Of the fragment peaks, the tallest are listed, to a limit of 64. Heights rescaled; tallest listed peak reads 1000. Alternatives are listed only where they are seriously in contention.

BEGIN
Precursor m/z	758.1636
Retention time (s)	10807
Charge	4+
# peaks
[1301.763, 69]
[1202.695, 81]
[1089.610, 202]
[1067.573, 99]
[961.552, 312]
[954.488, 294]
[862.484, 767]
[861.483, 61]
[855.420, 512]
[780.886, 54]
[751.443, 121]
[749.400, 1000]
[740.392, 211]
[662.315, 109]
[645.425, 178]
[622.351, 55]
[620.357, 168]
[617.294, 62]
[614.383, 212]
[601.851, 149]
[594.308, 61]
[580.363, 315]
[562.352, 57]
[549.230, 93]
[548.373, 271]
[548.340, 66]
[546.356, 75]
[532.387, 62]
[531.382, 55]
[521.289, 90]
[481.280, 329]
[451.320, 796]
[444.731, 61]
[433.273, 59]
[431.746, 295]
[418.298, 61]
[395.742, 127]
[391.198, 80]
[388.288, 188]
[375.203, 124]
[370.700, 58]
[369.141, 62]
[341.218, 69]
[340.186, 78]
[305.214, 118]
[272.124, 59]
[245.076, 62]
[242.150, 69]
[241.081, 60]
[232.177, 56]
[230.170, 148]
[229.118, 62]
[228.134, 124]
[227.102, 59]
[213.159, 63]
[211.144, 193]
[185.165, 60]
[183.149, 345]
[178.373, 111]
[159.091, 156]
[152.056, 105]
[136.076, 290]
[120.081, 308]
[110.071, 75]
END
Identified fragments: 451.320 (y1) | 580.363 (y2) | 740.392 (y3) | 370.700 (y3^2+) | 855.420 (y4) | 954.488 (y5) | 1067.573 (y6) | 521.289 (b2) | 620.357 (b3) | 749.400 (b4) | 862.484 (b5) | 961.552 (b6) | 1089.610 (b7) | 1202.695 (b8) | 1301.763 (b9) | 562.352 (y2-18) | 185.165 (LV-28 internal) | 213.159 (LV internal) | 228.134 (VQ internal) | 229.118 (EV internal) | 242.150 (QI internal) | 272.124 (DGV internal) | 341.218 (LVQ internal) | 391.198 (NYL internal) | 136.076 (imm Y) | 305.214 (whole tag)
Leading candidate: [+304.2071]-SEVELVQIVIDGVNYLVDC[+57.0215]EK[+304.2071]
ID confidence: 99%
Could also be: none found
Monoisotopic mass: 3028.6288 Da
Explained intensity: 56%
Backbone bonds with an ion: 14 of 20
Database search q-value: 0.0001
Protein match: Creatine kinase S-type, mitochondrial (Ckmt2, Q6P8J7)
Location: 379-399
Organism: Mus musculus
Order taken from the database: S1-E2, I10-Y15

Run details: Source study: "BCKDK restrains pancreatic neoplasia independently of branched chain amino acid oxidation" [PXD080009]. The sample under study is from Mus musculus. Protease used: trypsin. Recorded with HCD fragmentation (instrument: Orbitrap Fusion Lumos).